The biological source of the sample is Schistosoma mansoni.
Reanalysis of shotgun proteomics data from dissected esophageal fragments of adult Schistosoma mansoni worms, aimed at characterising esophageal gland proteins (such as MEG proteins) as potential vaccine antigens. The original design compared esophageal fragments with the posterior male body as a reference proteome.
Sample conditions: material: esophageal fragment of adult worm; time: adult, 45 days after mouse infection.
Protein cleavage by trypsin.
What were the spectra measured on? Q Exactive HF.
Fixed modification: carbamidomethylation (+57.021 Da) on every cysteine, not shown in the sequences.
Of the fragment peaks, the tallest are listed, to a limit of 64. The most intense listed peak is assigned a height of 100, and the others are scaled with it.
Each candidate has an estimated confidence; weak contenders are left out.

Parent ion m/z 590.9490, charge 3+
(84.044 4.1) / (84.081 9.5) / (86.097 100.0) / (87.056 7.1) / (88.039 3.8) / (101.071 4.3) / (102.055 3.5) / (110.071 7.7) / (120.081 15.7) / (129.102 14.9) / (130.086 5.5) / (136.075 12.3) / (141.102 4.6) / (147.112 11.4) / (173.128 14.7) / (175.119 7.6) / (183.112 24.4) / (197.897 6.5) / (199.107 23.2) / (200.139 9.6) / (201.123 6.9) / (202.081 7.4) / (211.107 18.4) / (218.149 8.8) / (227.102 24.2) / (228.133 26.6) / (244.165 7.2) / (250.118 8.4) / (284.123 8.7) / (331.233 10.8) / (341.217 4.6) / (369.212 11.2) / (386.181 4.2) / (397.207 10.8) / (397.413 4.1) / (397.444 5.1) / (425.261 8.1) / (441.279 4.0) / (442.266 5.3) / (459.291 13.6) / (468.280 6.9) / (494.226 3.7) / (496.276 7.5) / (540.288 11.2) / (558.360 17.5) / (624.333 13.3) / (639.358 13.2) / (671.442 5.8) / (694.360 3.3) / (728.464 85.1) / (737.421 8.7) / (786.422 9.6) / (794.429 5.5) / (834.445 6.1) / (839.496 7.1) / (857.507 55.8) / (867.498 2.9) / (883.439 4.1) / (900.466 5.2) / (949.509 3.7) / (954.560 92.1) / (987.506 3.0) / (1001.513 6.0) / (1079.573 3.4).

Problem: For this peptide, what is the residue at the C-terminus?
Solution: It is arginine (R).

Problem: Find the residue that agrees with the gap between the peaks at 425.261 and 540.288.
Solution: The separation is 115.027, consistent with aspartate (D) at residue mass 115.027.

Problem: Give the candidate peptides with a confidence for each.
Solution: SNNPEDLTNFVDLHR (confident)

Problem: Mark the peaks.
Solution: imm E-H2O 84.04 | imm L/I 86.10 | imm N 87.06 | imm D 88.04 | imm E 102.06 | imm H 110.07 | imm F 120.08 | y1 175.12 | b2 202.08 | y3 425.26 | y4 540.29 | y5 639.36 | y6 786.42 | y7-NH3 883.44 | y7 900.47 | y8 1001.51
Looks chimeric with: LNPEGLVQLAK, charge 2, m/z 591.35; its peaks: y1 147.11 | y2 218.15 | b2 228.13 | y3 331.23 | y4 459.29 | y5 558.36 | b6 624.33 | y6 671.44 | y7 728.46 | y8 857.51 | y9 954.56